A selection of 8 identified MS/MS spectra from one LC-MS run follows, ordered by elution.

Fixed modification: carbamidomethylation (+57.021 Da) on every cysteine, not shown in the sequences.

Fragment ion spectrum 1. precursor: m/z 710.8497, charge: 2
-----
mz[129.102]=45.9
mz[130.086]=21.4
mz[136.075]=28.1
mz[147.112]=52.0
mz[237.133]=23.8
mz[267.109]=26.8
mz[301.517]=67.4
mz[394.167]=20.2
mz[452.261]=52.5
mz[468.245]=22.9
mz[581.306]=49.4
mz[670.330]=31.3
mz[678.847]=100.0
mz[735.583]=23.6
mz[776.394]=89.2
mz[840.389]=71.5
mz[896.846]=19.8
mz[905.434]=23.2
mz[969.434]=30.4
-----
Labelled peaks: 147.112 (y1 +K), 468.245 (y4 +TGY), 840.389 (y7 +PM(+15.99)Q), 969.434 (y8 +E), 452.261 (b4), 581.306 (b5 +E), 129.102 (y1-H2O), 130.086 (y1-NH3), 776.394 (y7-CH4SO), 905.434 (y8-CH4SO), 678.847 (precursor-CH4SO(2+)), 237.133 (internal VH), 267.109 (internal HE), 136.075 (imm Y)
Top candidate: KSVHEPM(+15.99)QTGYK
Assignment confidence: fairly high, 90%
PTMs: oxidation on M7; Elemental formula: C61H97N17O20S; Error: +2.2 ppm; Bond coverage: 4 of 11; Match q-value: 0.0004; Protein's organism: Streptomyces peucetius; Residues whose order the peaks leave open: K1-H4, P6-Q8, T9-Y11

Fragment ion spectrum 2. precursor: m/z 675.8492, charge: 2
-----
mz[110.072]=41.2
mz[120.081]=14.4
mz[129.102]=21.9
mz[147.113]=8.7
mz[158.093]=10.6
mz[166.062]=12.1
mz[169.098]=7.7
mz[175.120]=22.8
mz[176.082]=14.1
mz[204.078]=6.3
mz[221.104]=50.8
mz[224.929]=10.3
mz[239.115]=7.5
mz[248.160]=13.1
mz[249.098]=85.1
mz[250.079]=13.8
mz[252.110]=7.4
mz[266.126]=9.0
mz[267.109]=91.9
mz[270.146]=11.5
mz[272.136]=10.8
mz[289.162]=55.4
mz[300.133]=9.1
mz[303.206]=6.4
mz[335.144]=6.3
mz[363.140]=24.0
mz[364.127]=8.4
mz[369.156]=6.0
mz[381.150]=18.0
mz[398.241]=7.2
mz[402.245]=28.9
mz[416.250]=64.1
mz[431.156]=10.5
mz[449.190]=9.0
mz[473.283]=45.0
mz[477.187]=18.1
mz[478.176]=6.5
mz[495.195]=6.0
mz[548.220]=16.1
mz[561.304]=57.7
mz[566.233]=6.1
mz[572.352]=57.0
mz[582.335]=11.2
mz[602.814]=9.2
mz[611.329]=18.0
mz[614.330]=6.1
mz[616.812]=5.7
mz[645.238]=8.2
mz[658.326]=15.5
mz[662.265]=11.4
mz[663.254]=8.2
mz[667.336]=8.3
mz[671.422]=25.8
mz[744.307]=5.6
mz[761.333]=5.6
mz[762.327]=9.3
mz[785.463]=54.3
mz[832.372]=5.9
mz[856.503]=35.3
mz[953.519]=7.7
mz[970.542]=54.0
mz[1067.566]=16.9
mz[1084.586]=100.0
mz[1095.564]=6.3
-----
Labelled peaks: 175.120 (y1 +R), 289.162 (y3 +GG), 402.245 (y4 +I), 473.283 (y5 +A), 572.352 (y6 +V), 671.422 (y7 +V), 785.463 (y8 +N), 856.503 (y9 +A), 970.542 (y10 +N), 1084.586 (y11 +N), 611.329 (y12(2+) +H), 267.109 (b2 +EH), 381.150 (b3 +N), 495.195 (b4 +N), 566.233 (b5 +A), 158.093 (y1-NH3), 272.136 (y3-NH3), 953.519 (y10-NH3), 1067.566 (y11-NH3), 602.814 (y12-NH3(2+)), 249.098 (b2-H2O), 363.140 (b3-H2O), 364.127 (b3-NH3), 477.187 (b4-H2O), 548.220 (b5-H2O), 662.265 (b6-H2O), 663.254 (b6-NH3), 761.333 (b7-H2O), 239.115 (a2), 667.336 (precursor-NH3(2+)), 252.110 (internal HN), 300.133 (internal NNA), 110.072 (imm H)
Top candidate: EHNNANVVAIGGR
Assignment confidence: high, 99%
PTMs: none; Elemental formula: C55H91N21O19; Error: +2.8 ppm; Bond coverage: 11 of 12; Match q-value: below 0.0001; Protein's organism: Streptomyces peucetius; Residues whose order the peaks leave open: none

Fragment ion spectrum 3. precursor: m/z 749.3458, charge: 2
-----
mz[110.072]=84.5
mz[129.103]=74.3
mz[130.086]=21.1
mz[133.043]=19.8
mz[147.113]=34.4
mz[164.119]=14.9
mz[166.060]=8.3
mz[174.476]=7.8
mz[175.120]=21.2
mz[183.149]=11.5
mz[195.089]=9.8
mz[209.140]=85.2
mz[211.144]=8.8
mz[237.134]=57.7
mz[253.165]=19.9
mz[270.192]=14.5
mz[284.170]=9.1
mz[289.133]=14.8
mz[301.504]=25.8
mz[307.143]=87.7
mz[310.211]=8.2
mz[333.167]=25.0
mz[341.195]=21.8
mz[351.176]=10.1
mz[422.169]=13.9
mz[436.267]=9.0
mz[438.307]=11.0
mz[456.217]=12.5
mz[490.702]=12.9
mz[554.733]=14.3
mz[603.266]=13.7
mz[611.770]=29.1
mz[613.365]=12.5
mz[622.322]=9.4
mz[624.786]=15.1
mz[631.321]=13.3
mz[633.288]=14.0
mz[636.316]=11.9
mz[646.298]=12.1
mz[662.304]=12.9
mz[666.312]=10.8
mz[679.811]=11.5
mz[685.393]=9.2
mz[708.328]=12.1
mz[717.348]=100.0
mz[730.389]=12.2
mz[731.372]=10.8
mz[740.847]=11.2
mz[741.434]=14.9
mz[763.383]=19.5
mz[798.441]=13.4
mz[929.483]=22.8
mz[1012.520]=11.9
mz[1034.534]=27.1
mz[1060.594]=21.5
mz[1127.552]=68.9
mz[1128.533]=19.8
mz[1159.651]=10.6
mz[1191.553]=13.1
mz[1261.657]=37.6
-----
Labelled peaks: 147.113 (y1 +K), 307.143 (y2 +C), 422.169 (y3 +D), 270.192 (b2 +LR), 613.365 (b5 +ELT), 741.434 (b7 +GA), 798.441 (b8 +G), 929.483 (b9 +M), 1191.553 (b11 +M(+15.99)D), 129.103 (y1-H2O), 130.086 (y1-NH3), 289.133 (y2-H2O), 253.165 (b2-NH3), 1012.520 (b10-CH4SO), 1127.552 (b11-CH4SO), 717.348 (precursor-CH4SO(2+)), 133.043 (imm C(cam))
Top candidate: LRELTGAGMM(+15.99)DCK
Assignment confidence: fairly high, 95%
PTMs: oxidation on M10; Elemental formula: C59H104N18O21S3; Error: -1.0 ppm; Bond coverage: 8 of 12; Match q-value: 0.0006; Protein's organism: Streptomyces peucetius; Residues whose order the peaks leave open: L1-R2, E3-T5, G6-A7

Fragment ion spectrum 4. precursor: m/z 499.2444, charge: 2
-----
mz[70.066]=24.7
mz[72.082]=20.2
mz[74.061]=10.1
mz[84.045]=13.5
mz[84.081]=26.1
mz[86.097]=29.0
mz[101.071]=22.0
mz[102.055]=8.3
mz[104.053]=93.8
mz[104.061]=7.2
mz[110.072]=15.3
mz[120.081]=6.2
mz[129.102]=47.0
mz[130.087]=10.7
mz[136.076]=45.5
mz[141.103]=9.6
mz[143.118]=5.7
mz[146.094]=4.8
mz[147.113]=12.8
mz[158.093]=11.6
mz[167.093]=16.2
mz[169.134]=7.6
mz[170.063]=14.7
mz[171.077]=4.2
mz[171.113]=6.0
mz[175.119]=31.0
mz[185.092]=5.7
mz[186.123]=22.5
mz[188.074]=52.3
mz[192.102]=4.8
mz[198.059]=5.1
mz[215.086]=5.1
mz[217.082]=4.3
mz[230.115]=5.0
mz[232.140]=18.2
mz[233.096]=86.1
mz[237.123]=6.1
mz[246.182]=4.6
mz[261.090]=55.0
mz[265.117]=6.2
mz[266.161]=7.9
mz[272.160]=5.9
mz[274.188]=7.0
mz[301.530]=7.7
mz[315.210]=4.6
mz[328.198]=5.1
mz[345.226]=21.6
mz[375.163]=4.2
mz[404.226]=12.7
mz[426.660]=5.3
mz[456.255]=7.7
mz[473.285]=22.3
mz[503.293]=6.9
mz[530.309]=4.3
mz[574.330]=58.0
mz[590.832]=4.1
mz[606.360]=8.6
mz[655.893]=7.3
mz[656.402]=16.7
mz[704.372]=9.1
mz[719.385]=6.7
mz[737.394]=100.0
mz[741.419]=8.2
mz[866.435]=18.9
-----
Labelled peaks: 175.119 (y1 +R), 232.140 (y2 +G), 345.226 (y3 +L), 473.285 (y4 +Q), 574.330 (y5 +T), 737.394 (y6 +Y), 866.435 (y7 +E), 261.090 (b2 +ME), 158.093 (y1-NH3), 328.198 (y3-NH3), 456.255 (y4-NH3), 719.385 (y6-H2O), 233.096 (a2), 143.118 (internal LG-CO), 171.113 (internal LG), 230.115 (internal TQ), 237.123 (internal YT-CO), 265.117 (internal YT), 74.061 (imm T), 84.045 (imm E-H2O), 86.097 (imm L/I), 101.071 (imm Q), 102.055 (imm E), 104.053 (imm M), 136.076 (imm Y)
Top candidate: MEYTQLGR
Assignment confidence: high, 99%
PTMs: none; Elemental formula: C42H68N12O14S; Error: +4.4 ppm; Bond coverage: 7 of 7; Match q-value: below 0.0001; Residues whose order the peaks leave open: none

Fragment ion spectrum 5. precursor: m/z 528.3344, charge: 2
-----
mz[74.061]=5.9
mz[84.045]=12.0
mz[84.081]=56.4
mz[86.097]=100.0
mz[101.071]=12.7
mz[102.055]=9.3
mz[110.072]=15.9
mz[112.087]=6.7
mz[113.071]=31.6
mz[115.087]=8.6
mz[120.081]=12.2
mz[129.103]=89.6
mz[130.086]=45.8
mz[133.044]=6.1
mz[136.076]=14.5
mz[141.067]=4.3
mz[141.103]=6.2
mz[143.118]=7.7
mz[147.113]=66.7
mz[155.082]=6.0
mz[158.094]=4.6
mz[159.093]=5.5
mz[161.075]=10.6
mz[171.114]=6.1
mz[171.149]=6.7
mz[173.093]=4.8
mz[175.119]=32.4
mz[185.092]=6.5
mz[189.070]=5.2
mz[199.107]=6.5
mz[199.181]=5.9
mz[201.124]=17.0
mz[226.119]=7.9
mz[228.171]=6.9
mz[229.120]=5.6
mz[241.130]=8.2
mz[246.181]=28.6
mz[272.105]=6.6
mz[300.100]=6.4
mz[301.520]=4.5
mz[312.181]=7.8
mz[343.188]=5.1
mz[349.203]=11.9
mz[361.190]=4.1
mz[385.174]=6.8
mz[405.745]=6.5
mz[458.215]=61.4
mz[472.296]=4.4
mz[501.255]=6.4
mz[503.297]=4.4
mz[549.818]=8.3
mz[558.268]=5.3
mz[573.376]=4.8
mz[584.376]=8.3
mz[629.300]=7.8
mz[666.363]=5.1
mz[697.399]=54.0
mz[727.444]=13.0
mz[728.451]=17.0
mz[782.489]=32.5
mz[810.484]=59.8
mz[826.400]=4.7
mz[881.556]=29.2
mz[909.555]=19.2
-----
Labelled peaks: 147.113 (y1 +K), 246.181 (y2 +V), 584.376 (y6), 697.399 (b7), 349.203 (b7(2+)), 810.484 (b8 +L), 405.745 (b8(2+)), 909.555 (b9 +V), 129.103 (y1-H2O), 130.086 (y1-NH3), 228.171 (y2-H2O), 241.130 (b2-NH3), 312.181 (b6-NH3(2+)), 74.061 (a1), 782.489 (a8), 881.556 (a9), 226.119 (internal PAG), 84.081 (imm K-NH3), 86.097 (imm L/I), 112.087 (imm R-NH3)
Top candidate: TRTLPAGLVK
Assignment confidence: fairly high, 90%
PTMs: none; Elemental formula: C47H86N14O13; Error: +4.1 ppm; Bond coverage: 4 of 9; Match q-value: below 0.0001; Residues whose order the peaks leave open: T1-L4, P5-G7

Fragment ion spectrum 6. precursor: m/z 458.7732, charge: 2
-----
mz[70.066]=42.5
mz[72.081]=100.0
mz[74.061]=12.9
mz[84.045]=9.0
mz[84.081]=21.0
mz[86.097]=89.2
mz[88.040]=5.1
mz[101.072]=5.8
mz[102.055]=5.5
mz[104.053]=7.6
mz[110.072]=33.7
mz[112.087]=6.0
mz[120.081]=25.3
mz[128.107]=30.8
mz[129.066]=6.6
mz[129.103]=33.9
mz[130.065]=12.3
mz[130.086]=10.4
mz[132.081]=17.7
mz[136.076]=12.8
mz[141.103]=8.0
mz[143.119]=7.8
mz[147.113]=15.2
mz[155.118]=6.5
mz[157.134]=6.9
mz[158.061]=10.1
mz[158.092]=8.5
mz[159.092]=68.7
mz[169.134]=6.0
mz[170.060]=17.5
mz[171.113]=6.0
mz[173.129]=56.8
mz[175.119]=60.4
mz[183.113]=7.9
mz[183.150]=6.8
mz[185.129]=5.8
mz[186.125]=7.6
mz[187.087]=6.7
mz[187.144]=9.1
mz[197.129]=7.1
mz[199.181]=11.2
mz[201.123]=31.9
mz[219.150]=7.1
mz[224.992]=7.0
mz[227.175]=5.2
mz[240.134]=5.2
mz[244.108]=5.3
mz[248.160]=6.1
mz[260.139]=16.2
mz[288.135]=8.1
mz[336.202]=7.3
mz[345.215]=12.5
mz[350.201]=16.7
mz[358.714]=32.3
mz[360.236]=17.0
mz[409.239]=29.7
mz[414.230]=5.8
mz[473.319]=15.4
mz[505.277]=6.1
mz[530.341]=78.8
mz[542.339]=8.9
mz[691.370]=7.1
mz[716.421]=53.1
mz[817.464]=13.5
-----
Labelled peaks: 175.119 (y1 +R), 360.236 (y3 +GK), 473.319 (y4 +L), 530.341 (y5 +G), 716.421 (y6 +W), 358.714 (y6(2+)), 817.464 (y7 +T), 409.239 (y7(2+)), 201.123 (b2 +VT), 158.092 (y1-NH3), 350.201 (y6-NH3(2+)), 183.113 (b2-H2O), 173.129 (a2), 143.119 (internal GL-CO), 171.113 (internal GL), 186.125 (internal GK), 244.108 (internal WG), 260.139 (internal TW-CO), 288.135 (internal TW), 72.081 (imm V), 74.061 (imm T), 84.081 (imm K-NH3), 86.097 (imm L/I), 112.087 (imm R-NH3), 159.092 (imm W)
Top candidate: VTWGLGKR
Assignment confidence: high, 99%
PTMs: none; Elemental formula: C42H69N13O10; Error: +3.1 ppm; Bond coverage: 6 of 7; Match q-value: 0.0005; Residues whose order the peaks leave open: G6-K7

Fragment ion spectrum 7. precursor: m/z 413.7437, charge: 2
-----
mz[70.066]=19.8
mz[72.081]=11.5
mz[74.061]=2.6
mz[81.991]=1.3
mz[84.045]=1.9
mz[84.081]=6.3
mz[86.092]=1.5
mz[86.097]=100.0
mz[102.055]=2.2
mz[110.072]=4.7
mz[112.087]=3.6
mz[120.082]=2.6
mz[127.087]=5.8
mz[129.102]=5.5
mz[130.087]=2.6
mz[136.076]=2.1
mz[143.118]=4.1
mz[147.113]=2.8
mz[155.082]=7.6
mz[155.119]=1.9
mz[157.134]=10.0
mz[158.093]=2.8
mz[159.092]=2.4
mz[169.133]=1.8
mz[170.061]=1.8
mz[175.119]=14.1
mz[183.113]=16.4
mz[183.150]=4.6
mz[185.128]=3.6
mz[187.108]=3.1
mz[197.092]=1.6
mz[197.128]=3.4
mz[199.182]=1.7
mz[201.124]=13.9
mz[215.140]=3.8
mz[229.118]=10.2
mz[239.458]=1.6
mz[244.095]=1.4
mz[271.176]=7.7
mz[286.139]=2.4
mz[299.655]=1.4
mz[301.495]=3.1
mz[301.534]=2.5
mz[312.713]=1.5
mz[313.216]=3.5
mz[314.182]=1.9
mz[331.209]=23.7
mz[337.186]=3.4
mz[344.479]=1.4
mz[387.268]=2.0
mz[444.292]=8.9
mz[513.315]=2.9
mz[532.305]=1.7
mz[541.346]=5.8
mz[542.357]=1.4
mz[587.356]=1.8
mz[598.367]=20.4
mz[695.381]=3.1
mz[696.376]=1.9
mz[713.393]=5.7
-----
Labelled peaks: 175.119 (y1 +R), 331.209 (y3 +GV), 444.292 (y4 +I), 541.346 (y5 +P), 271.176 (y5(2+)), 598.367 (y6 +G), 713.393 (y7 +D), 229.118 (b2 +LD), 286.139 (b3 +G), 158.093 (y1-NH3), 314.182 (y3-NH3), 695.381 (y7-H2O), 201.124 (a2), 127.087 (internal GP-CO), 155.082 (internal GP), 70.066 (imm P), 72.081 (imm V), 86.097 (imm L/I), 112.087 (imm R-NH3)
Top candidate: LDGPIGVR
Assignment confidence: high, 99%
PTMs: none; Elemental formula: C36H63N11O11; Error: +2.4 ppm; Bond coverage: 6 of 7; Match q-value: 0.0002; Protein's organism: Streptomyces peucetius; Residues whose order the peaks leave open: G6-V7

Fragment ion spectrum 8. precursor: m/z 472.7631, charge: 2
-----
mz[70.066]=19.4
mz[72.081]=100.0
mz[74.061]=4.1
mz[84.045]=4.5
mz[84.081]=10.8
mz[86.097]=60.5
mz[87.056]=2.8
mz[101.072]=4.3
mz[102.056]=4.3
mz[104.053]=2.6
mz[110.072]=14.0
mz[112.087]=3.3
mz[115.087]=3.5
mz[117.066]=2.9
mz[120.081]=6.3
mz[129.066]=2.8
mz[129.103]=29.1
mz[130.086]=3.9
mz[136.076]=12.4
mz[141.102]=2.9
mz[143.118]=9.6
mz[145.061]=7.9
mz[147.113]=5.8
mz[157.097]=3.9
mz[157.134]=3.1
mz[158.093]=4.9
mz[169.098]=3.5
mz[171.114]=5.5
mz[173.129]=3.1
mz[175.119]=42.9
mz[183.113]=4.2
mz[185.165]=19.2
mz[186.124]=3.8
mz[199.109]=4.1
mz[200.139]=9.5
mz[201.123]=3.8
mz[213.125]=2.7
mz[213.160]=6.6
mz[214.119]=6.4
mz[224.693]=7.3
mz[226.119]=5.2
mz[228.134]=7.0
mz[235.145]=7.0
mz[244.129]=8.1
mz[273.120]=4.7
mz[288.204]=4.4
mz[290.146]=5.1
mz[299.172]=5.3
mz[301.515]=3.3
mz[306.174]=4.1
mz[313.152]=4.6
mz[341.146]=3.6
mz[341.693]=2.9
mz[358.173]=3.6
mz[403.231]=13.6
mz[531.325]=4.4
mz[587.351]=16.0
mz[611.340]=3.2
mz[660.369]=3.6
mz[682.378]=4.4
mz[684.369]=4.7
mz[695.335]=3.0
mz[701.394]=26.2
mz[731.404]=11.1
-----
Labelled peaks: 175.119 (y1 +R), 290.146 (y2 +D), 403.231 (y3 +I), 587.351 (y5 +LA), 701.394 (y6 +N), 145.061 (b2 +SG), 244.129 (b3 +V), 358.173 (b4 +N), 158.093 (y1-NH3), 273.120 (y2-NH3), 684.369 (y6-NH3), 226.119 (b3-H2O), 341.146 (b4-NH3), 117.066 (a2), 129.103 (internal GV-CO), 157.097 (internal GV), 186.124 (internal VN-CO), 200.139 (internal NL-CO), 214.119 (internal VN), 228.134 (internal NL), 299.172 (internal NLA), 72.081 (imm V), 86.097 (imm L/I), 87.056 (imm N), 112.087 (imm R-NH3)
Top candidate: SGVNLAIDR
Assignment confidence: high, 99%
PTMs: none; Elemental formula: C39H69N13O14; Error: +3.1 ppm; Bond coverage: 6 of 8; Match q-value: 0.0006; Residues whose order the peaks leave open: S1-G2, L5-A6

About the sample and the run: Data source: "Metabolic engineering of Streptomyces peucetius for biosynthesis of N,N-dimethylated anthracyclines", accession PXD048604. Organism: Streptomyces peucetius subsp. caesius. Proteins were cut into peptides with trypsin. MS2 spectra: HCD, acquired on Q Exactive HF.